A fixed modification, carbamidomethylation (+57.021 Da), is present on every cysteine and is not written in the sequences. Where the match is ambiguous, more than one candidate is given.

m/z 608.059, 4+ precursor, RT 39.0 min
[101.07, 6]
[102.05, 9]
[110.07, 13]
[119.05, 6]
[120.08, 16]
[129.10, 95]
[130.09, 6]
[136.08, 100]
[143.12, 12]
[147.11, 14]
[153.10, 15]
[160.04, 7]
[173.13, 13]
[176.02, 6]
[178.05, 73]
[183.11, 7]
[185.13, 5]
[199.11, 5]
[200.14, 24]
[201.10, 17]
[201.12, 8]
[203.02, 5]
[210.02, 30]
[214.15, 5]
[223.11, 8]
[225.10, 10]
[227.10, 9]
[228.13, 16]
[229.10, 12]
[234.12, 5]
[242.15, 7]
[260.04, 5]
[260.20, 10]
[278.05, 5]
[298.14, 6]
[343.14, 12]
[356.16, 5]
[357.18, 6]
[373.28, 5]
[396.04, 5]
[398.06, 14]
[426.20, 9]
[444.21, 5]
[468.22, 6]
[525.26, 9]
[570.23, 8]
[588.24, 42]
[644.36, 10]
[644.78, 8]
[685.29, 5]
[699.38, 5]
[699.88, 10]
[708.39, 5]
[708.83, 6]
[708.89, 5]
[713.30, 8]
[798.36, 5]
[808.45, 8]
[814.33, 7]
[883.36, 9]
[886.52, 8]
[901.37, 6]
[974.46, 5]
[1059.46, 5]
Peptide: HSFTDPESLQGESKGDILDILK
Certainty: 99%
Mods: none | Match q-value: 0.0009 | Taxon: Equus caballus | Precursor neutral mass: 2428.207 Da | Specificity: one end was not made by the enzyme
Peak labels:
m/z 101.07: immonium Q
m/z 102.05: immonium E
m/z 110.07: immonium H
m/z 120.08: immonium F
m/z 129.10: y1-H2O
m/z 130.09: y1-NH3
m/z 147.11: y1
m/z 225.10: b2
m/z 260.20: y2
m/z 373.28: y3
m/z 570.23: b5-H2O
m/z 588.24: b5
m/z 644.36: y12^2+
m/z 685.29: b6
m/z 699.38: y13-H2O^2+
m/z 699.88: y13-NH3^2+
m/z 708.39: y13^2+
m/z 708.89: y13^2+ isotope
m/z 808.45: y15^2+
m/z 814.33: b7
m/z 883.36: b8-H2O
m/z 886.52: y8
m/z 901.37: b8

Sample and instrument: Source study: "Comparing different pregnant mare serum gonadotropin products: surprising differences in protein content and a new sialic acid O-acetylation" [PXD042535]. Sample from Equus caballus. The study compares the protein composition and the site-specific N-glycosylation of four commercial pregnant mare serum gonadotropin (equine chorionic gonadotropin) products by proteomics. Each product is one run, analysed for protein identification and glycopeptides. Sample conditions: material: pregnant mare serum gonadotropin product; product: company B. The peptides result from digestion with trypsin. Spectrometer: Q Exactive.